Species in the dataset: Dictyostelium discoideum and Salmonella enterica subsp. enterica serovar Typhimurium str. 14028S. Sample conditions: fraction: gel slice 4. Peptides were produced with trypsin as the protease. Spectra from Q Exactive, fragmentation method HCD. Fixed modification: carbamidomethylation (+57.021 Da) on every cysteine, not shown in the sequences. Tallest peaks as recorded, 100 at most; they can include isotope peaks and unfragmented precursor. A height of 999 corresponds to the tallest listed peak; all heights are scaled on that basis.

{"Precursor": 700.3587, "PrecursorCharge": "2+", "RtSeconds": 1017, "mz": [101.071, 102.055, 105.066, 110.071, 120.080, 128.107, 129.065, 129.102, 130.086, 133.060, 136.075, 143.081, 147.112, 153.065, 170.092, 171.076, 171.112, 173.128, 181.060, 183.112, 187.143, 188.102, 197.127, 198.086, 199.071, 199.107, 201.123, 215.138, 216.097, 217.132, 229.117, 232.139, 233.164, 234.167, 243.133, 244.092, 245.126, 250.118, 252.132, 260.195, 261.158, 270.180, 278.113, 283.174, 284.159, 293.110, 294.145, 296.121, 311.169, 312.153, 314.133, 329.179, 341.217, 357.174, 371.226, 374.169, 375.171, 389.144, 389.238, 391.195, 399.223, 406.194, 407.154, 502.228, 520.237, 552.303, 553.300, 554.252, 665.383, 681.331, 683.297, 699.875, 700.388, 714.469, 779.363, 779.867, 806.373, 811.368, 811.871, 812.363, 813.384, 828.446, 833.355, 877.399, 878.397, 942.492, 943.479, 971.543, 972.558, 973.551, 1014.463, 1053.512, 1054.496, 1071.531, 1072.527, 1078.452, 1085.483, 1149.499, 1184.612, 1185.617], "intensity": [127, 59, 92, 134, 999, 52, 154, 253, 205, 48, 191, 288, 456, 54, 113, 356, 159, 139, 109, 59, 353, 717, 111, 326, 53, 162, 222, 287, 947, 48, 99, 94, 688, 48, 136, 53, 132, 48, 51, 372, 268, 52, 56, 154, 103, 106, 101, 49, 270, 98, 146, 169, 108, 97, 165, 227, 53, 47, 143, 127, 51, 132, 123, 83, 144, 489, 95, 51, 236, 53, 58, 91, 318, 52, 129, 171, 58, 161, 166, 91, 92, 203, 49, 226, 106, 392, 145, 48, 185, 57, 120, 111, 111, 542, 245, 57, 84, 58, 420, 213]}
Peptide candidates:
  NTLENYIYQ(+0.98)IK (firm, 99%)
Mass error: -0.2 ppm
Intensity explained: 46%
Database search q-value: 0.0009
Stretches of unproven order: N1-T2
Identified fragments: 216.10 [b2]; 188.10 [a2]; 1071.53 [y8]; 552.30 [y4]; 147.11 [y1]; 1184.61 [y9]; 942.49 [y7]; 260.20 [y2]; 198.09 [b2-H2O]; 311.17 [b3-H2O]; 129.10 [y1-H2O]; 1072.53 [y8 M+1]; 665.38 [y5]; 1185.62 [y9 M+1]; 130.09 [y1-NH3]; 828.45 [y6]; 136.08 [Imm-Y]; 329.18 [b3]; 371.23 [y3-H2O]; 520.24 [int. LENY]; 389.24 [y3]; 406.19 [int. IYQ(+0.98)]; 391.20 [int. NYI]; 407.15 [int. ENY]; 1053.51 [y8-H2O]; 1054.50 [y8-NH3]; 312.15 [b3-NH3]; 357.17 [int. LEN]; 102.06 [Imm-E]; 199.07 [b2-NH3]; 554.25 [b5-H2O]; 389.14 [int. ENY-H2O]